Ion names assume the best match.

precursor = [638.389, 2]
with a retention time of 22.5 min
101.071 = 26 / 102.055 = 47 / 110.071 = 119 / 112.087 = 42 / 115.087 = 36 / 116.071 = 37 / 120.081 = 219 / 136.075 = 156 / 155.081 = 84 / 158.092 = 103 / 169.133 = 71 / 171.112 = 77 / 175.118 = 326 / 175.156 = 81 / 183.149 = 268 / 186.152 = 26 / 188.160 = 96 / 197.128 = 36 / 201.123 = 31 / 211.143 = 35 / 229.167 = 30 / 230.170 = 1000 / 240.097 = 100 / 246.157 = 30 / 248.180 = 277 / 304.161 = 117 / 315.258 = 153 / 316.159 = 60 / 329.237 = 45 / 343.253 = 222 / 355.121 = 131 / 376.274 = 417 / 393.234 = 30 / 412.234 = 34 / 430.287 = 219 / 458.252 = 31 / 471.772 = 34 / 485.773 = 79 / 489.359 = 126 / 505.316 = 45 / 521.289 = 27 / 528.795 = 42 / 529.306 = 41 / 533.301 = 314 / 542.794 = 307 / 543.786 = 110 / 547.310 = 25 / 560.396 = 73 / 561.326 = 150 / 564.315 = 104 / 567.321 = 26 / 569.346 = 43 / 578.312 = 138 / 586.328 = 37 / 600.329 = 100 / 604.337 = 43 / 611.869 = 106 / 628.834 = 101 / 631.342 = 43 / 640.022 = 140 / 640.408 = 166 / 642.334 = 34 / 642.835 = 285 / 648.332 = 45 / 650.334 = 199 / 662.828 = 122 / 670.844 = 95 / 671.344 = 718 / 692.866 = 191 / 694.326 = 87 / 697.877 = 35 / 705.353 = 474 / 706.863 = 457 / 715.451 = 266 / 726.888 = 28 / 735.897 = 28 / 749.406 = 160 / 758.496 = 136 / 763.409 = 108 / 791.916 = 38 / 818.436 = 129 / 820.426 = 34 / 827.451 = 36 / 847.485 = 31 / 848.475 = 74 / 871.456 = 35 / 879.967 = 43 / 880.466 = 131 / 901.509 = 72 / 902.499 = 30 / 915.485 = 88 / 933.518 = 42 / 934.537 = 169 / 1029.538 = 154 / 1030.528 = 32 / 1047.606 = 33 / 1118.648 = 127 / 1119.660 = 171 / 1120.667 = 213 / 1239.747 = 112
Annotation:
376.274,y1
505.316,y2
715.451,y4
933.518,y6
343.253,b1
430.287,b2
561.326,b3
315.258,a1
102.055,immonium E
230.170,whole tag
Top hit: [TMT6plex]-LSMPLEK[TMT6plex], fairly high, 90%
Mods: a TMT 6/10/11-plex tag on the N-terminus and a TMT 6/10/11-plex tag on K7
Chemical formula: C52[13C]8H104N10[15N]2O15S
Monoisotopic mass: 1274.7674 Da
Explained intensity: 20%
Source protein: RNA polymerase sigma factor RpoD (rpoD, A0A3T1CIW0)
Location: 541-547
Species: Qipengyuania flava
Order not fixed by the main ion series: P4-L5

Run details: Source organism: Qipengyuania flava. The study asks how the cold-seep bacterium Erythrobacter flavus 21-3, which lacks the Sox complex, oxidises thiosulfate and makes zero-valent sulfur. TMT proteomics compared cells grown in 2216E medium with or without 40 mM thiosulfate, harvested at 18 h and 36 h, in three biological replicates. Candidate genes were then tested with knockout mutants. Conditions of this sample: strain: 21-3; genome: CP032228; material: cells; genotype: wild type; medium: 2216E marine broth in artificial seawater. Digest: trypsin. The peptide ions were fragmented by HCD; the mass spectrometer was Q Exactive Plus.